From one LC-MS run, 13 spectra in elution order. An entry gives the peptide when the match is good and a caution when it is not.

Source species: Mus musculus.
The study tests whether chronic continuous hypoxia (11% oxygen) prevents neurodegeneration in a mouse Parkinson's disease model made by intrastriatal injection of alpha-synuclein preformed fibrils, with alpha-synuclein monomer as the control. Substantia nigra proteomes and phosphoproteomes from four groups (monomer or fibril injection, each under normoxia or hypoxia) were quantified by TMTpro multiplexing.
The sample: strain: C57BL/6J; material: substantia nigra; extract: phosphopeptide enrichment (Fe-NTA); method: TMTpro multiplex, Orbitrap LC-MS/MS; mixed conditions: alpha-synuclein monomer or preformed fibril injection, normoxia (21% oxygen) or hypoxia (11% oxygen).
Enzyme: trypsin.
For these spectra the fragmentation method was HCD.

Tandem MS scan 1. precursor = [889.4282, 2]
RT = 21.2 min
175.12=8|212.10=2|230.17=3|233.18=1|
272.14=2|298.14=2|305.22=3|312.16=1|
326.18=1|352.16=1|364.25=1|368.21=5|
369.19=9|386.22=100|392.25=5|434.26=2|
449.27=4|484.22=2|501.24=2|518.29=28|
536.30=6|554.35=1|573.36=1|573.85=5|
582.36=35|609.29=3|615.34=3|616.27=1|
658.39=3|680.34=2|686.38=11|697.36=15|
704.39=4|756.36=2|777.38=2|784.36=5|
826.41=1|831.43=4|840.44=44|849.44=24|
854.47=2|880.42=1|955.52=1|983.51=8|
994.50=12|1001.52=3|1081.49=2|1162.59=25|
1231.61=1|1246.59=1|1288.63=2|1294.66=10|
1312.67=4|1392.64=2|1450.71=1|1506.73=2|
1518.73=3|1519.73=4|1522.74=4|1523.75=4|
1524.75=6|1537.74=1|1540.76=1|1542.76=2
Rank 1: [TMTpro]-SGS[Phospho]PAPAEPVDPNR
Confidence: near certain
Modified residues: a TMTpro tag on the N-terminus and phosphorylation on S3
Molecular formula: C66[13C]7H118N19[15N]2O28P
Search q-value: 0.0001
Neutral mass: 1776.842 Da
Annotation: 175.12 (y1 +R), 386.22 (y3 +PN), 501.24 (y4 +D), 697.36 (y6 +PV), 826.41 (y7 +E), 994.50 (y9 +PA), 1162.59 (y11 +PA), 392.25 (b1 +[TMTpro]-S), 449.27 (b2 +G), 616.27 (b3 +S[Phospho]), 784.36 (b5 +PA), 1081.49 (b8 +PAE), 1392.64 (b11 +PVD), 272.14 (y2-NH3), 368.21 (y3-H2O), 369.19 (y3-NH3), 484.22 (y4-NH3), 680.34 (y6-NH3), 1231.61 (y12-H3PO4), 1288.63 (y13-H3PO4), 518.29 (b3-H3PO4), 615.34 (b4-H3PO4), 686.38 (b5-H3PO4), 854.47 (b7-H3PO4), 983.51 (b8-H3PO4), 1294.66 (b11-H3PO4), 364.25 (a1), 756.36 (a5), 840.44 (precursor-H3PO4++), 880.42 (precursor-H2O++), 212.10 (int PN), 298.14 (int PAE), 312.16 (int PVD), 609.29 (int PAEPVD), 305.22 (cleaved tag)

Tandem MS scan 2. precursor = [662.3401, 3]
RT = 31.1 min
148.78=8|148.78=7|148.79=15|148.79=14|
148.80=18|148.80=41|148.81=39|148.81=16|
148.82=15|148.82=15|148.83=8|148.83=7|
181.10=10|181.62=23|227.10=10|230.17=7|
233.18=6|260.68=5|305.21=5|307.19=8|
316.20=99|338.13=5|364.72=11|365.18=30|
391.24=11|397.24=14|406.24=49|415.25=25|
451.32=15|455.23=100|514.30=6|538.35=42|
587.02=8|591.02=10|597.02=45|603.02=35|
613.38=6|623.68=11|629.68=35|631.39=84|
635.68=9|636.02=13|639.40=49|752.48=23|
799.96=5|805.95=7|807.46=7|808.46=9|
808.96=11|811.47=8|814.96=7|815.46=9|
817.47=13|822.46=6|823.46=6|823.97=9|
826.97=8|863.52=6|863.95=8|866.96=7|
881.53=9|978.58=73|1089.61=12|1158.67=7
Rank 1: [TMTpro]-RST[Phospho]PT[Phospho]PELTSK[TMTpro]
Confidence: very likely
Other possibilities: [TMTpro]-RS[Phospho]TPT[Phospho]PELTSK[TMTpro] (long shot)
Modified residues: a TMTpro tag on the N-terminus, phosphorylation on T3, phosphorylation on T5 and a TMTpro tag on K11
Molecular formula: C67[13C]14H141N17[15N]4O31P2
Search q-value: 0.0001
Neutral mass: 1983.998 Da
Annotation (first sequence): 451.32 (y1 +K[TMTpro]), 538.35 (y2 +S), 639.40 (y3 +T), 752.48 (y4 +L), 881.53 (y5 +E), 978.58 (y6 +P), 365.18 (b3++ +[TMTpro]-RST[Phospho]), 863.52 (y5-H2O), 1158.67 (y8-H3PO4), 631.39 (b3-H3PO4), 316.20 (b3-H3PO4++), 364.72 (b4-H3PO4++), 455.23 (b5-H3PO4++), 629.68 (precursor-H3PO4+++), 227.10 (int PE), 305.21 (cleaved tag)

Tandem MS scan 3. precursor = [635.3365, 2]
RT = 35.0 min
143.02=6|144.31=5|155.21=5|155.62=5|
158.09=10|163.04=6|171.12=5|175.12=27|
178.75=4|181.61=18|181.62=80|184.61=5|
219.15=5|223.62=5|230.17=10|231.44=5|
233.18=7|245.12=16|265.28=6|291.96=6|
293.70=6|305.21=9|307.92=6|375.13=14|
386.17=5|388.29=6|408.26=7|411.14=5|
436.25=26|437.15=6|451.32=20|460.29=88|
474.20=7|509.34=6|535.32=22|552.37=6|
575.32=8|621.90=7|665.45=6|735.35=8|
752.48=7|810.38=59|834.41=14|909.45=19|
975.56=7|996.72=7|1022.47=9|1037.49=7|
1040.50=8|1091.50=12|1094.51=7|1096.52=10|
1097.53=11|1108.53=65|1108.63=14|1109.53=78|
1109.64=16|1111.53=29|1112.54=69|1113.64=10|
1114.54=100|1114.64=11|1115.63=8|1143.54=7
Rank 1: [TMTpro]-MVC[Carbamidomethyl]DVVSR
Confidence: near certain
Modified residues: a TMTpro tag on the N-terminus and carbamidomethylation on C3
Molecular formula: C46[13C]7H93N13[15N]2O16S2
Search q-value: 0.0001
Neutral mass: 1268.658 Da
Annotation: 175.12 (y1 +R), 460.29 (y4 +VVS), 575.32 (y5 +D), 735.35 (y6 +C[Carbamidomethyl]), 834.41 (y7 +V), 436.25 (b1 +[TMTpro]-M), 535.32 (b2 +V), 810.38 (b4 +C[Carbamidomethyl]D), 909.45 (b5 +V), 158.09 (y1-NH3), 245.12 (y2-NH3), 408.26 (a1), 375.13 (int VC[Carbamidomethyl]D), 474.20 (int VC[Carbamidomethyl]DV), 305.21 (cleaved tag)

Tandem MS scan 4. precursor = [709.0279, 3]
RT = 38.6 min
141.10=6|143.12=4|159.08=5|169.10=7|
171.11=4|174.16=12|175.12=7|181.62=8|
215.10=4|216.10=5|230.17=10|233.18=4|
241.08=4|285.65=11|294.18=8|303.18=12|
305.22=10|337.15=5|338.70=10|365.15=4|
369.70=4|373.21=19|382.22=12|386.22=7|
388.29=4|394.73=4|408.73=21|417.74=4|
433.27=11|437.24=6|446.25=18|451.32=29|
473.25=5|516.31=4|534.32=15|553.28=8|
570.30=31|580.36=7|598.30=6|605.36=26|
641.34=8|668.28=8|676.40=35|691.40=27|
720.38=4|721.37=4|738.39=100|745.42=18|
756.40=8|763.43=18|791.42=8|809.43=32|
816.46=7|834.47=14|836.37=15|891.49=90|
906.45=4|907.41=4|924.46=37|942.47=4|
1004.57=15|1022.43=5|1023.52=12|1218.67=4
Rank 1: [TMTpro]-QTAASAGLVDAPAPSAAS[Phospho]R
Confidence: very likely
Other possibilities: [TMTpro]-QTAASAGLVDAPAPS[Phospho]AASR (long shot)
Modified residues: a TMTpro tag on the N-terminus and phosphorylation on S18
Molecular formula: C80[13C]7H147N24[15N]2O33P
Neutral mass: 2124.062 Da
Annotation (first sequence): 175.12 (y1 +R), 668.28 (y6), 836.37 (y8 +PA), 907.41 (y9 +A), 1022.43 (y10 +D), 433.27 (b1 +[TMTpro]-Q), 534.32 (b2 +T), 605.36 (b3 +A), 676.40 (b4 +A), 763.43 (b5 +S), 834.47 (b6 +A), 891.49 (b7 +G), 1004.57 (b8 +L), 1218.67 (b10 +VD), 386.22 (y4-H3PO4), 473.25 (y5-H3PO4), 570.30 (y6-H3PO4), 285.65 (y6-H3PO4++), 641.34 (y7-H3PO4), 738.39 (y8-H3PO4), 369.70 (y8-H3PO4++), 809.43 (y9-H3PO4), 924.46 (y10-H3PO4), 1023.52 (y11-H3PO4), 516.31 (b2-H2O), 745.42 (b5-H2O), 816.46 (b6-H2O), 141.10 (int AP-CO), 143.12 (int GL-CO), 159.08 (int AS), 169.10 (int AP), 171.11 (int GL), 215.10 (int VD), 216.10 (int SAG), 305.22 (cleaved tag)

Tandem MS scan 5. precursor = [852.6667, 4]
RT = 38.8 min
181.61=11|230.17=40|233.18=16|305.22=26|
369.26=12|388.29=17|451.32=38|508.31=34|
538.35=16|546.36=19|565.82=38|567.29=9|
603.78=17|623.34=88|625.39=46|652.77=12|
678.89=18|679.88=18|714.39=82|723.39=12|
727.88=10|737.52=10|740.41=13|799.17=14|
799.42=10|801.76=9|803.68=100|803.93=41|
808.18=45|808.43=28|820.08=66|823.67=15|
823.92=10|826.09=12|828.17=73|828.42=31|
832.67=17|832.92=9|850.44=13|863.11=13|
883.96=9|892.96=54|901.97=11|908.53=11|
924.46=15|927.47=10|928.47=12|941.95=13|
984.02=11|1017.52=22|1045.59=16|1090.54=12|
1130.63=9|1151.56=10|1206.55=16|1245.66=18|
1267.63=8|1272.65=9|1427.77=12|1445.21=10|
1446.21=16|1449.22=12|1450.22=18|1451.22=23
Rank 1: [TMTpro]-K[TMTpro]YDDDIS[Phospho]PSEDK[TMTpro]DS[Phospho]DSSK[TMTpro]
Confidence: near certain
Modified residues: a TMTpro tag on the N-terminus, a TMTpro tag on K1, phosphorylation on S7, a TMTpro tag on K12, phosphorylation on S14 and a TMTpro tag on K18
Molecular formula: C114[13C]28H229N25[15N]8O57P2
Neutral mass: 3406.638 Da
Annotation: 451.32 (y1 +K[TMTpro]), 538.35 (y2 +S), 625.39 (y3 +S), 740.41 (y4 +D), 727.88 (y7++ +K[TMTpro]DS[Phospho]), 941.95 (y11++), 737.52 (b1 +[TMTpro]-K[TMTpro]), 369.26 (b1++), 508.31 (b3++ +YD), 1130.63 (b4 +D), 565.82 (b4++), 1245.66 (b5 +D), 623.34 (b5++), 679.88 (b6++ +I), 924.46 (y6-H3PO4), 678.89 (y7-H3PO4++), 892.96 (y11-H3PO4++), 1427.77 (b7-H3PO4), 714.39 (b7-H3PO4++), 928.47 (b11-H3PO4++), 828.17 (precursor-H3PO4++++), 305.22 (cleaved tag), 828.42 (precursor-H3PO4++++ isotope)

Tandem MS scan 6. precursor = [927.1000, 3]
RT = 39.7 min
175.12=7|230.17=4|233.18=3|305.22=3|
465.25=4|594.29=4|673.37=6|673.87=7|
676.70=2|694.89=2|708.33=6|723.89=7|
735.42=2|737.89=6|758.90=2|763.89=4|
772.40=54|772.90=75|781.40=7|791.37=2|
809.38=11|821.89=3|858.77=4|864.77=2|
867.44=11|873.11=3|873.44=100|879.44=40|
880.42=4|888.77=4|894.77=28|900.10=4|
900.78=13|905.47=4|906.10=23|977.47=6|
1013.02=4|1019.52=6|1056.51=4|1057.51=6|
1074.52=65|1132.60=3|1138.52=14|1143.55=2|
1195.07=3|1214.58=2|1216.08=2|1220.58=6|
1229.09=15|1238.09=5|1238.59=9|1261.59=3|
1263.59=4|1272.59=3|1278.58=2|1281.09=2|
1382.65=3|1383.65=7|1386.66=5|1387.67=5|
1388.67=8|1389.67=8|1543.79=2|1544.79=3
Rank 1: [TMTpro]-C[Carbamidomethyl]ENTPLIGRES[Phospho]PPPSYTSSM[Oxidation]R
Confidence: near certain
Modified residues: a TMTpro tag on the N-terminus, carbamidomethylation on C1, phosphorylation on S11 and oxidation on M20
Molecular formula: C107[13C]7H185N30[15N]2O42PS2
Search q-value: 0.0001
Neutral mass: 2778.278 Da
Annotation: 175.12 (y1 +R), 1138.52 (y10), 465.25 (b1 +[TMTpro]-C[Carbamidomethyl]), 594.29 (b2 +E), 708.33 (b3 +N), 809.38 (b4 +T), 1019.52 (b6 +PL), 1132.60 (b7 +I), 673.37 (b9++ +GR), 737.89 (b10++ +E), 880.42 (y8-CH4SO), 977.47 (y9-CH4SO), 1074.52 (y10-CH4SO), 791.37 (b4-H2O), 1543.79 (b11-H3PO4), 772.40 (b11-H3PO4++), 305.22 (cleaved tag), 673.87 (b9++ isotope), 772.90 (b11-H3PO4++ isotope), 1544.79 (b11-H3PO4 isotope)

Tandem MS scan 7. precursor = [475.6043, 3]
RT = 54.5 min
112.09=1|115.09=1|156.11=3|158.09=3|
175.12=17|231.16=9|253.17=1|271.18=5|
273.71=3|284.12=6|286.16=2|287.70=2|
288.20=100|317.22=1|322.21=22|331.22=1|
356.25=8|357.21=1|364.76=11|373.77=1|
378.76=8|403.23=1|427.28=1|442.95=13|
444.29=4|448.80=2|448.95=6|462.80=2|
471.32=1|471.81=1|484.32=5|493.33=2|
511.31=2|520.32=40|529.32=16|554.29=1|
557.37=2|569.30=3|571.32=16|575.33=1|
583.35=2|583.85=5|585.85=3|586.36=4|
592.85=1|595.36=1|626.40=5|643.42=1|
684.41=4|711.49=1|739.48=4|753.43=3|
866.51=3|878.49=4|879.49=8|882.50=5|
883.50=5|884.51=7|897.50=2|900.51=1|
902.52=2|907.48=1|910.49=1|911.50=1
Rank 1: [TMTpro]-RLS[Phospho]LPADIR
Confidence: near certain
Modified residues: a TMTpro tag on the N-terminus and phosphorylation on S3
Molecular formula: C53[13C]7H107N16[15N]2O19P
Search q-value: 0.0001
Neutral mass: 1423.791 Da
Annotation: 175.12 (y1 +R), 288.20 (y2 +I), 403.23 (y3 +D), 571.32 (y5 +PA), 286.16 (y5++), 684.41 (y6 +L), 231.16 (b1++ +[TMTpro]-R), 287.70 (b2++ +L), 569.30 (b7++), 158.09 (y1-NH3), 271.18 (y2-NH3), 554.29 (y5-NH3), 753.43 (y7-H3PO4), 866.51 (y8-H3PO4), 557.37 (b2-NH3), 643.42 (b3-H3PO4), 322.21 (b3-H3PO4++), 378.76 (b4-H3PO4++), 427.28 (b5-H3PO4++), 462.80 (b6-H3PO4++), 520.32 (b7-H3PO4++), 442.95 (precursor-H3PO4+++), 284.12 (int PAD), 112.09 (imm R-NH3)

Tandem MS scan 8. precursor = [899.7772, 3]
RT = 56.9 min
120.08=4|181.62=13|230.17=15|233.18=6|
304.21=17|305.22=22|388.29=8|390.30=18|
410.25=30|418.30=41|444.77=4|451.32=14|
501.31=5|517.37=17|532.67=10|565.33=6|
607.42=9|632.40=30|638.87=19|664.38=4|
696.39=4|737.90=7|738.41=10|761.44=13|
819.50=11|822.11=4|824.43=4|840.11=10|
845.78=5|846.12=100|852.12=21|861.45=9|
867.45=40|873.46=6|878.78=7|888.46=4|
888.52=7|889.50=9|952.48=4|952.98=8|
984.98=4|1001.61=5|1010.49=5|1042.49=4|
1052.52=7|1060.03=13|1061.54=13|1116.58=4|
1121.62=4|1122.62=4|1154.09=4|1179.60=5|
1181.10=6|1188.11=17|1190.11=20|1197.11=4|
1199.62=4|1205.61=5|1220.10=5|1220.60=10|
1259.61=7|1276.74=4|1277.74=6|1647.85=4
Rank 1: [TMTpro]-IVDEQGDM[Oxidation]DFQIS[Phospho]PDRK[TMTpro]
Confidence: near certain
Modified residues: a TMTpro tag on the N-terminus, oxidation on M8, phosphorylation on S13 and a TMTpro tag on K17
Molecular formula: C100[13C]14H184N25[15N]4O41PS
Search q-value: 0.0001
Neutral mass: 2696.310 Da
Annotation: 451.32 (y1 +K[TMTpro]), 607.42 (y2 +R), 304.21 (y2++), 819.50 (y4 +PD), 410.25 (y4++), 418.30 (b1 +[TMTpro]-I), 517.37 (b2 +V), 632.40 (b3 +D), 761.44 (b4 +E), 889.50 (b5 +Q), 1061.54 (b7 +GD), 888.52 (y5-H3PO4), 444.77 (y5-H3PO4++), 1001.61 (y6-H3PO4), 501.31 (y6-H3PO4++), 1276.74 (y8-H3PO4), 638.87 (y8-H3PO4++), 696.39 (y9-H3PO4++), 1259.61 (b9-CH4SO), 390.30 (a1), 120.08 (imm F), 305.22 (cleaved tag), 1277.74 (y8-H3PO4 isotope)

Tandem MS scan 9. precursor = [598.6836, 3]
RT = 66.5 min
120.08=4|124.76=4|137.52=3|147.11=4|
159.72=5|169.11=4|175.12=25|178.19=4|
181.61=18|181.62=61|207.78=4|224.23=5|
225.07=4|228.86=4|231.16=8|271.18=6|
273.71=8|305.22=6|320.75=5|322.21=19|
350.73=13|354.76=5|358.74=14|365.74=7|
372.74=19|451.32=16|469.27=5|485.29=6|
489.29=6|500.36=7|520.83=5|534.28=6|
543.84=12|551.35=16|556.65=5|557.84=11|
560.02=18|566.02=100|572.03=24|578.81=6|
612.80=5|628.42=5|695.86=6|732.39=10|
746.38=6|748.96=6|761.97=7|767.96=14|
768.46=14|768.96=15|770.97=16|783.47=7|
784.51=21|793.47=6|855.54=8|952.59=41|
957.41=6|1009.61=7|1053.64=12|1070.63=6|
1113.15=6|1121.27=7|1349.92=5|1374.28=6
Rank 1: [TMTpro]-RLS[Phospho]TPAGVQVILR
Confidence: near certain
Modified residues: a TMTpro tag on the N-terminus and phosphorylation on S3
Molecular formula: C70[13C]7H138N21[15N]2O23P
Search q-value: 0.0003
Neutral mass: 1793.029 Da
Annotation: 175.12 (y1 +R), 500.36 (y4 +VIL), 628.42 (y5 +Q), 784.51 (y7 +GV), 855.54 (y8 +A), 952.59 (y9 +P), 1053.64 (y10 +T), 231.16 (b1++ +[TMTpro]-R), 534.28 (b7++), 271.18 (y2-NH3), 322.21 (b3-H3PO4++), 372.74 (b4-H3PO4++), 485.29 (b7-H3PO4++), 566.02 (precursor-H3PO4+++), 305.22 (cleaved tag)

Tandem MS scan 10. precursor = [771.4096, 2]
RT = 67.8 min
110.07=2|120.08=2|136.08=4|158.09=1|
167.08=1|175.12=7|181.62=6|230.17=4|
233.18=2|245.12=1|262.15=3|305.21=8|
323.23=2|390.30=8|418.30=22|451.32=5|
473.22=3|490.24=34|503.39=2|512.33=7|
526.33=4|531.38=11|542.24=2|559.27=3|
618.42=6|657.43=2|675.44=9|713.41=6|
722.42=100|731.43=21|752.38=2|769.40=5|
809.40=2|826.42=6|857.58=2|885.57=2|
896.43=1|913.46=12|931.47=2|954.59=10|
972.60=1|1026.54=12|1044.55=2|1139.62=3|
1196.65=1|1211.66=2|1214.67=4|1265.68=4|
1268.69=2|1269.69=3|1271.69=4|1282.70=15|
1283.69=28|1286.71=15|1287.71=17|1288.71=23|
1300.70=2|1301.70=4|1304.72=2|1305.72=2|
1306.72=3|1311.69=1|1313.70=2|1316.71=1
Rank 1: [TMTpro]-LISGPLS[Phospho]PMSR
Confidence: near certain
Modified residues: a TMTpro tag on the N-terminus and phosphorylation on S7
Molecular formula: C58[13C]7H114N15[15N]2O21PS
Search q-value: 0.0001
Neutral mass: 1540.805 Da
Annotation: 175.12 (y1 +R), 262.15 (y2 +S), 490.24 (y4 +PM), 418.30 (b1 +[TMTpro]-L), 531.38 (b2 +I), 618.42 (b3 +S), 675.44 (b4 +G), 885.57 (b6 +PL), 158.09 (y1-NH3), 245.12 (y2-NH3), 473.22 (y4-NH3), 559.27 (y5-H3PO4), 769.40 (y7-H3PO4), 826.42 (y8-H3PO4), 913.46 (y9-H3PO4), 1026.54 (y10-H3PO4), 657.43 (b4-H2O), 954.59 (b7-H3PO4), 390.30 (a1), 503.39 (a2), 857.58 (a6), 722.42 (precursor-H3PO4++), 305.21 (cleaved tag)

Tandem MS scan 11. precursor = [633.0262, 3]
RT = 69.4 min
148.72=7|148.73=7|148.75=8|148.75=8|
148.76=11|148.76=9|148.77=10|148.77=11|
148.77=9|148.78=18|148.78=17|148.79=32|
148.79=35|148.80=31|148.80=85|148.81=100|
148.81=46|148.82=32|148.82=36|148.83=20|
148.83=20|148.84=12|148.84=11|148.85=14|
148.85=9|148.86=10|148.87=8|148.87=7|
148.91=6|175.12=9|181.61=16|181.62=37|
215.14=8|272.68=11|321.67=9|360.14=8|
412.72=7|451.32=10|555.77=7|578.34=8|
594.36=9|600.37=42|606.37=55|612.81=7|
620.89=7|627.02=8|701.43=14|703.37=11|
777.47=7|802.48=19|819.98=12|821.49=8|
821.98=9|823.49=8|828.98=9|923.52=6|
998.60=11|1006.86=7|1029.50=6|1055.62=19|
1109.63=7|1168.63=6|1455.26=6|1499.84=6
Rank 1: [TMTpro]-RT[Phospho]LSGPVTGLLATAR
Confidence: likely
Other possibilities: [TMTpro]-RTLS[Phospho]GPVTGLLATAR (long shot)
Neutral mass: 1896.057 Da
Annotation (first sequence): 175.12 (y1 +R), 701.43 (y7), 802.48 (y8 +T), 998.60 (y10 +PV), 1055.62 (y11 +G), 321.67 (b2++ +[TMTpro]-RT[Phospho]), 272.68 (b2-H3PO4++), 412.72 (b4-H2O++), 578.34 (b9-H3PO4++), 777.47 (b13-H3PO4++), 600.37 (precursor-H3PO4+++), 627.02 (precursor-H2O+++)

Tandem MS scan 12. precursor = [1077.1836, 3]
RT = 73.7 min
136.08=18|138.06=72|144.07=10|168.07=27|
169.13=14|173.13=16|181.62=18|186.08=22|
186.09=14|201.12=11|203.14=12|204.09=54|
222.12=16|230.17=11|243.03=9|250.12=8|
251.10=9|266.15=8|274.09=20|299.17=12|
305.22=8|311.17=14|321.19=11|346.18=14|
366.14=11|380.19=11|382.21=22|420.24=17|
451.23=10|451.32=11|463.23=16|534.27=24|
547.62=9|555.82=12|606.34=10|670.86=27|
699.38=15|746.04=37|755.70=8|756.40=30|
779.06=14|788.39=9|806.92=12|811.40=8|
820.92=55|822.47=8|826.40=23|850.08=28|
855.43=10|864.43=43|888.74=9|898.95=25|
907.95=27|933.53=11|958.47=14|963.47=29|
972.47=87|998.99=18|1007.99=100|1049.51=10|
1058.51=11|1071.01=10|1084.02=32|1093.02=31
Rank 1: [TMTpro]-DK[TMTpro]EETEGNESSEATS[Phospho]PVNAIYSLA
Confidence: likely
Other possibilities: [TMTpro]-DK[TMTpro]EETEGNES[Phospho]SEATSPVNAIYSLA (long shot); [TMTpro]-DK[TMTpro]EETEGNESS[Phospho]EATSPVNAIYSLA (long shot); [TMTpro]-DK[TMTpro]EETEGNESSEATSPVNAIY[Phospho]SLA (long shot)
Neutral mass: 3228.529 Da
Annotation (first sequence): 203.14 (y2 +LA), 420.24 (b1 +[TMTpro]-D), 555.82 (b4++ +K[TMTpro]EE), 606.34 (b5++ +T), 670.86 (b6++ +E), 699.38 (b7++ +G), 756.40 (b8++ +N), 820.92 (b9++ +E), 864.43 (b10++ +S), 907.95 (b11++ +S), 972.47 (b12++ +E), 1007.99 (b13++ +A), 1058.51 (b14++ +T), 855.43 (b10-H2O++), 898.95 (b11-H2O++), 963.47 (b12-H2O++), 998.99 (b13-H2O++), 1049.51 (b14-H2O++), 1093.02 (b15-H3PO4++), 173.13 (int SL-CO), 186.09 (int NA), 201.12 (int SL), 251.10 (int YS), 299.17 (int NAI), 311.17 (int PVN), 382.21 (int PVNA), 136.08 (imm Y), 305.22 (cleaved tag)

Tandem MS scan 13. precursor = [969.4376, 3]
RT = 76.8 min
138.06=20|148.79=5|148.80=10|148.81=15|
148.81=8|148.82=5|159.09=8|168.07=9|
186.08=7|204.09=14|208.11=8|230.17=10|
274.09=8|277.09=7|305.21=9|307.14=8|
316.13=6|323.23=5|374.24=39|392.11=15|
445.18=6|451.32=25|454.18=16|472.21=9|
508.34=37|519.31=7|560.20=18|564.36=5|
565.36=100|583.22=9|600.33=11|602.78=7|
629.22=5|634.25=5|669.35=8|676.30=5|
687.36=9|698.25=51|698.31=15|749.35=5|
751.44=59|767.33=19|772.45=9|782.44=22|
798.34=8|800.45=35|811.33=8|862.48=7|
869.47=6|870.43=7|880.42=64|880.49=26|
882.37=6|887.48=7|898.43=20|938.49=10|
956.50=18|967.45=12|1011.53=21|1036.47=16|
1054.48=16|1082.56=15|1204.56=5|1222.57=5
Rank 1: [TMTpro]-S[Phospho]PESLSS[Phospho]PAM[Oxidation]EDLAMEWGGK[TMTpro]
Confidence: very likely
Modified residues: a TMTpro tag on the N-terminus, phosphorylation on S1, phosphorylation on S7, oxidation on M10 and a TMTpro tag on K20
Molecular formula: C106[13C]14H192N24[15N]4O46P2S2
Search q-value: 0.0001
Neutral mass: 2905.291 Da
Annotation: 451.32 (y1 +K[TMTpro]), 508.34 (y2 +G), 565.36 (y3 +G), 751.44 (y4 +W), 880.49 (y5 +E), 1011.53 (y6 +M), 1082.56 (y7 +A), 472.21 (b1 +[TMTpro]-S[Phospho]), 698.31 (b3 +PE), 898.43 (b5 +SL), 862.48 (y5-H2O), 600.33 (b3-H3PO4), 687.36 (b4-H3PO4), 767.33 (b4-H2O), 800.45 (b5-H3PO4), 880.42 (b5-H2O), 887.48 (b6-H3PO4), 967.45 (b6-H2O), 1054.48 (b7-H3PO4), 1222.57 (b9-H3PO4), 870.43 (a5), 277.09 (int M[Oxidation]E), 316.13 (int PAM[Oxidation]), 392.11 (int M[Oxidation]ED), 445.18 (int PAM[Oxidation]E), 560.20 (int PAM[Oxidation]ED), 159.09 (imm W), 305.21 (cleaved tag)